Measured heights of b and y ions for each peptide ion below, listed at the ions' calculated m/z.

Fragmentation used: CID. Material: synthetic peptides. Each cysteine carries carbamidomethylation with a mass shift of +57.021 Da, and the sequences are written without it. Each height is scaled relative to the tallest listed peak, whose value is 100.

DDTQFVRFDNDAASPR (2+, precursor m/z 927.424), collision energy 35
272.172 ... 1% y2, 332.109 ... 1% b3, 359.204 ... 1% y3, 423.191 ... 1% y8^2,
430.241 ... 1% y4, 460.167 ... 1% b4, 501.278 ... 29% y5, 505.241 ... 1% b8^2,
574.776 ... 1% y10^2, 607.236 ... 1% b5, 616.305 ... 1% y6, 624.310 ... 1% y11^2,
677.289 ... 1% b11^2, 697.844 ... 1% y12^2, 706.304 ... 1% b6, 730.348 ... 24% y7,
748.326 ... 1% b13^2, 761.873 ... 1% y13^2, 791.842 ... 1% b14^2, 812.397 ... 100% y14^2,
845.375 ... 3% y8, 862.405 ... 3% b7, 869.911 ... 37% y15^2, 992.443 ... 5% y9,
1009.474 ... 3% b8, 1124.501 ... 25% b9, 1148.544 ... 1% y10, 1238.544 ... 3% b10,
1247.613 ... 1% y11, 1353.571 ... 26% b11, 1394.681 ... 1% y12, 1424.608 ... 1% b12,
1495.645 ... 2% b13, 1582.677 ... 2% b14, 1679.730 ... 1% b15

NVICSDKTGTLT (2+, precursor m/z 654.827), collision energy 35
214.119 ... 15% b2, 233.150 ... 7% y2, 310.684 ... 1% y6^2, 327.203 ... 32% b3,
334.197 ... 1% y3, 368.198 ... 1% y7^2, 391.219 ... 2% y4, 487.233 ... 15% b4,
488.232 ... 5% b9^2, 492.266 ... 11% y5, 538.756 ... 31% b10^2, 548.271 ... 87% y10^2,
574.265 ... 6% b5, 595.298 ... 100% b11^2, 597.805 ... 3% y11^2, 620.361 ... 8% y6,
689.292 ... 9% b6, 735.388 ... 12% y7, 817.387 ... 14% b7, 822.420 ... 34% y8,
918.435 ... 12% b8, 975.456 ... 7% b9, 982.451 ... 86% y9, 1076.504 ... 41% b10,
1095.535 ... 65% y10, 1189.588 ... 4% b11, 1194.604 ... 1% y11

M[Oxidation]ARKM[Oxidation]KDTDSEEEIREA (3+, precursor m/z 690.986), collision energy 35
219.080 ... 1% b2, 219.098 ... 1% y2, 252.142 ... 1% b4^2, 309.166 ... 1% y5^2,
325.659 ... 10% b5^2, 375.181 ... 15% b3, 375.199 ... 15% y3, 389.707 ... 20% b6^2,
438.209 ... 12% y7^2, 447.220 ... 17% b7^2, 488.283 ... 68% y4, 497.744 ... 10% b8^2,
503.276 ... 5% b4, 539.238 ... 3% y9^2, 555.258 ... 83% b9^2, 589.762 ... 6% y10^2,
598.774 ... 12% b10^2, 617.325 ... 31% y5, 647.276 ... 3% y11^2, 650.311 ... 13% b5,
663.295 ... 14% b11^2, 711.323 ... 5% y12^2, 727.816 ... 11% b12^2, 746.368 ... 45% y6,
778.406 ... 4% b6, 784.841 ... 10% y13^2, 792.337 ... 54% b13^2, 848.879 ... 24% b14^2,
848.888 ... 24% y14^2, 875.411 ... 25% y7, 893.433 ... 4% b7, 926.930 ... 6% b15^2,
926.939 ... 6% y15^2, 962.443 ... 100% y8, 962.457 ... 100% y16^2, 991.451 ... 1% b16^2,
994.481 ... 1% b8, 1077.469 ... 18% y9, 1109.508 ... 1% b9, 1178.517 ... 32% y10,
1196.540 ... 1% b10, 1293.544 ... 12% y11, 1325.582 ... 1% b11, 1421.639 ... 1% y12

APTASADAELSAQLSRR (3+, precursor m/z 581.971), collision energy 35
166.114 ... 1% y2^2, 169.097 ... 1% b2, 175.119 ... 1% y1, 266.172 ... 1% y4^2,
270.145 ... 3% b3, 330.201 ... 1% y5^2, 331.220 ... 1% y2, 341.182 ... 3% b4,
365.720 ... 1% y6^2, 409.236 ... 1% y7^2, 418.252 ... 1% y3, 428.214 ... 3% b5,
465.778 ... 3% y8^2, 499.251 ... 2% b6, 530.299 ... 1% y9^2, 531.336 ... 1% y4,
565.817 ... 9% y10^2, 614.278 ... 1% b7, 623.331 ... 11% y11^2, 658.849 ... 11% y12^2,
659.395 ... 9% y5, 685.315 ... 1% b8, 702.365 ... 38% y13^2, 730.432 ... 1% y6,
737.884 ... 45% y14^2, 785.397 ... 1% b16^2, 788.408 ... 100% y15^2, 814.358 ... 1% b9,
817.464 ... 1% y7, 836.934 ... 6% y16^2, 927.442 ... 1% b10, 930.548 ... 1% y8,
1014.474 ... 1% b11, 1403.724 ... 1% y13

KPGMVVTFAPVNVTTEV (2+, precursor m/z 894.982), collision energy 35
283.176 ... 1% b3, 348.177 ... 6% y3, 414.217 ... 3% b4, 430.739 ... 1% b8^2,
449.224 ... 13% y4, 466.257 ... 1% b9^2, 513.285 ... 8% b5, 548.293 ... 3% y5,
564.318 ... 3% b11^2, 612.354 ... 26% b6, 621.339 ... 8% b12^2, 662.336 ... 12% y6,
670.873 ... 11% b13^2, 713.401 ... 25% b7, 721.397 ... 20% b14^2, 761.404 ... 3% y7,
771.921 ... 19% b15^2, 836.442 ... 90% b16^2, 858.457 ... 71% y8, 860.470 ... 46% b8,
929.494 ... 23% y9, 931.507 ... 100% b9, 1028.560 ... 4% b10, 1076.562 ... 6% y10,
1127.628 ... 25% b11, 1177.610 ... 12% y11, 1241.671 ... 13% b12, 1276.678 ... 3% y12,
1340.740 ... 49% b13, 1375.747 ... 1% y13, 1441.787 ... 19% b14, 1506.787 ... 1% y14,
1542.835 ... 4% b15, 1563.809 ... 1% y15

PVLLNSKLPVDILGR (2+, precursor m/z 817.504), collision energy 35
232.140 ... 1% y2, 310.213 ... 12% b3, 345.224 ... 4% y3, 376.737 ... 1% b7^2,
385.232 ... 1% y7^2, 423.297 ... 7% b4, 433.279 ... 1% b8^2, 458.309 ... 29% y4,
505.821 ... 1% y9^2, 531.340 ... 1% b10^2, 537.340 ... 6% b5, 549.338 ... 1% y10^2,
573.336 ... 8% y5, 588.853 ... 1% b11^2, 606.359 ... 8% y11^2, 624.372 ... 5% b6,
645.395 ... 1% b12^2, 672.404 ... 2% y6, 719.443 ... 35% y13^2, 730.448 ... 1% b14^2,
752.466 ... 22% b7, 769.457 ... 100% y7, 865.551 ... 34% b8, 882.541 ... 58% y8,
962.603 ... 1% b9, 1010.636 ... 20% y9, 1061.672 ... 3% b10, 1097.668 ... 26% y10,
1176.699 ... 19% b11, 1211.711 ... 32% y11, 1289.783 ... 3% b12, 1324.795 ... 8% y12,
1402.867 ... 2% b13, 1437.879 ... 2% y13, 1459.888 ... 1% b14, 1536.947 ... 1% y14

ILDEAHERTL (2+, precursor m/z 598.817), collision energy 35
227.175 ... 10% b2, 233.150 ... 3% y2, 328.180 ... 10% y5^2, 340.174 ... 1% b6^2,
342.202 ... 14% b3, 363.698 ... 10% y6^2, 389.251 ... 26% y3, 404.695 ... 1% b7^2,
428.220 ... 12% y7^2, 471.245 ... 5% b4, 482.746 ... 33% b8^2, 485.733 ... 97% y8^2,
518.293 ... 46% y4, 533.270 ... 40% b9^2, 542.275 ... 100% y9^2, 542.282 ... 100% b5,
655.352 ... 72% y5, 679.341 ... 23% b6, 726.389 ... 41% y6, 808.384 ... 14% b7,
855.432 ... 22% y7, 964.485 ... 5% b8, 970.459 ... 61% y8, 1065.532 ... 1% b9,
1083.543 ... 5% y9

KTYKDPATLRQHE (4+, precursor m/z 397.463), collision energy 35
143.063 ... 1% y2^2, 148.060 ... 3% y1, 174.441 ... 1% b4^3, 197.110 ... 1% b3^2,
207.093 ... 1% y3^2, 228.126 ... 1% y5^3, 230.150 ... 1% b2, 245.134 ... 1% b6^3,
261.158 ... 1% b4^2, 285.119 ... 1% y2, 285.143 ... 1% y4^2, 285.487 ... 1% y7^3,
317.838 ... 22% y8^3, 318.671 ... 28% b5^2, 340.190 ... 1% b9^3, 341.685 ... 1% y5^2,
356.181 ... 10% y9^3, 367.198 ... 1% b6^2, 392.209 ... 1% y6^2, 392.224 ... 1% b10^3,
393.213 ... 1% b3, 398.879 ... 1% y10^3, 402.716 ... 3% b7^2, 427.728 ... 5% y7^2,
434.910 ... 1% b11^3, 453.233 ... 2% y11^3, 453.240 ... 2% b8^2, 476.254 ... 100% y8^2,
480.597 ... 8% b12^3, 486.916 ... 32% y12^3, 521.308 ... 3% b4, 533.767 ... 7% y9^2,
569.279 ... 1% y4, 587.833 ... 1% b10^2, 597.815 ... 1% y10^2, 636.335 ... 1% b5,
651.862 ... 1% b11^2, 679.347 ... 1% y11^2, 682.363 ... 1% y5, 783.411 ... 1% y6,
804.425 ... 1% b7, 854.448 ... 1% y7, 951.501 ... 1% y8

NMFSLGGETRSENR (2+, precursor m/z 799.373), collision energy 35
246.091 ... 5% b2, 289.162 ... 46% y2, 393.159 ... 19% b3, 418.204 ... 4% y3,
446.218 ... 3% y7^2, 480.191 ... 5% b4, 503.239 ... 6% y9^2, 505.237 ... 20% y4,
547.258 ... 2% b10^2, 559.781 ... 7% y10^2, 590.774 ... 1% b11^2, 593.275 ... 2% b5,
603.297 ... 11% y11^2, 650.297 ... 3% b6, 655.296 ... 3% b12^2, 661.338 ... 2% y5,
676.831 ... 20% y12^2, 707.318 ... 2% b7, 712.317 ... 2% b13^2, 742.352 ... 13% y13^2,
762.385 ... 37% y6, 836.361 ... 4% b8, 891.428 ... 1% y7, 937.408 ... 1% b9,
948.449 ... 3% y8, 1005.471 ... 9% y9, 1093.510 ... 15% b10, 1118.555 ... 3% y10,
1180.542 ... 5% b11, 1205.587 ... 4% y11, 1309.584 ... 100% b12, 1352.655 ... 2% y12,
1423.627 ... 27% b13, 1483.696 ... 1% y13

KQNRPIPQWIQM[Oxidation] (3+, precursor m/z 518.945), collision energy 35
166.053 ... 10% y1, 186.106 ... 1% b3^2, 257.161 ... 1% b2, 264.156 ... 1% b4^2,
294.112 ... 7% y2, 312.682 ... 1% b5^2, 369.224 ... 6% b6^2, 371.204 ... 1% b3,
407.196 ... 2% y3, 417.751 ... 1% b7^2, 481.780 ... 4% b8^2, 527.305 ... 1% b4,
574.820 ... 8% b9^2, 593.275 ... 1% y4, 624.358 ... 1% b5, 631.362 ... 48% b10^2,
649.837 ... 1% y10^2, 695.391 ... 100% b11^2, 713.867 ... 2% y11^2, 721.334 ... 1% y5,
737.442 ... 1% b6, 818.387 ... 2% y6, 834.494 ... 1% b7, 962.553 ... 1% b8,
1028.523 ... 1% y8, 1148.632 ... 1% b9, 1261.716 ... 1% b10

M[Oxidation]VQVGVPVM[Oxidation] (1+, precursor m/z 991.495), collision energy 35
362.174 ... 26% y3, 375.170 ... 4% b3, 461.243 ... 2% y4, 474.238 ... 5% b4,
518.264 ... 6% y5, 531.260 ... 7% b5, 617.333 ... 5% y6, 630.328 ... 100% b6,
727.381 ... 3% b7, 745.391 ... 7% y7, 826.449 ... 16% b8, 844.460 ... 1% y8

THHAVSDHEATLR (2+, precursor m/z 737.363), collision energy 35
239.114 ... 6% b2, 288.203 ... 1% y2, 376.173 ... 9% b3, 447.210 ... 6% b4,
460.288 ... 7% y4, 546.278 ... 10% b5, 549.781 ... 1% y10^2, 589.330 ... 4% y5,
593.765 ... 1% b11^2, 618.310 ... 100% y11^2, 650.307 ... 8% b12^2, 726.389 ... 35% y6,
748.337 ... 8% b7, 841.416 ... 4% y7, 885.396 ... 1% b8, 928.448 ... 48% y8,
1014.439 ... 2% b9, 1027.517 ... 36% y9, 1098.554 ... 37% y10, 1235.613 ... 24% y11,
1299.608 ... 1% b12

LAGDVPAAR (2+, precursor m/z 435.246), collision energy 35
175.119 ... 2% y1, 185.128 ... 33% b2, 207.627 ... 1% y4^2, 242.150 ... 3% b3,
246.156 ... 1% y2, 257.161 ... 1% y5^2, 314.674 ... 1% y6^2, 317.193 ... 1% y3,
343.185 ... 6% y7^2, 357.177 ... 18% b4, 378.704 ... 3% y8^2, 414.246 ... 80% y4,
456.245 ... 40% b5, 513.314 ... 21% y5, 553.298 ... 1% b6, 624.335 ... 1% b7,
628.341 ... 5% y6, 685.363 ... 100% y7, 695.372 ... 1% b8, 756.400 ... 11% y8